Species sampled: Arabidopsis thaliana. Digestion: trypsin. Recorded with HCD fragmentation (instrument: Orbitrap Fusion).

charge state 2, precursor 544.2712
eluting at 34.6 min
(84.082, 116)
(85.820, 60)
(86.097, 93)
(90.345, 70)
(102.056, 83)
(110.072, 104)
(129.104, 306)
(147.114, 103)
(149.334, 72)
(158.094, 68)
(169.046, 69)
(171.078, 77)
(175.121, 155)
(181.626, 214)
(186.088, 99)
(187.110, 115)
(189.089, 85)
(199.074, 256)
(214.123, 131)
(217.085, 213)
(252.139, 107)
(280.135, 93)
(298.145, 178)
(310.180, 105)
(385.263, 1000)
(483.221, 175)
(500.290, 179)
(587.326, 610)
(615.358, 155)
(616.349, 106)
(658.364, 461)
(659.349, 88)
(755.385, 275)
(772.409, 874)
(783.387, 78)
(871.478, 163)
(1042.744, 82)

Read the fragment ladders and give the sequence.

The precursor ion (m/z 544.2712, charge 2+) has a neutral mass of 1086.528 Da.

y series, C-terminal end first, starting from the mass of water plus a proton (19.018):
y1 175.121: +156.103 = R
y3 385.263: +210.142 = a gap that could be L/I + P
y4 500.290: +115.027 = D
y5 587.326: +87.036 = S
y6 658.364: +71.038 = A
y7 772.409: +114.045 = N
y8 871.478: +99.069 = V
MH+ minus the last y ion: 216.06 = a gap that could be D + T, or E + S

Result: [216.06 Da]VNASD[210.142 Da]R, incomplete where a mass is shown.

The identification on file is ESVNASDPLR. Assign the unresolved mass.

- ES: calculated 216.075, observed 216.06
- PL: calculated 210.137, observed 210.142
Peptide mass: 1086.531 Da (calculated).

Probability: 0.99
Annotated peaks: 86.10 (Imm-L/I), 102.06 (a1), 158.09 (y1-NH3), 175.12 (y1), 186.09 (internal NA), 187.11 (internal SV), 189.09 (a2), 199.07 (b2-H2O), 214.12 (internal VN), 217.09 (b2), 298.15 (b3-H2O), 385.26 (y3), 483.22 (b5-H2O), 500.29 (y4), 587.33 (y5), 658.36 (y6), 755.39 (y7-NH3), 772.41 (y7), 871.48 (y8)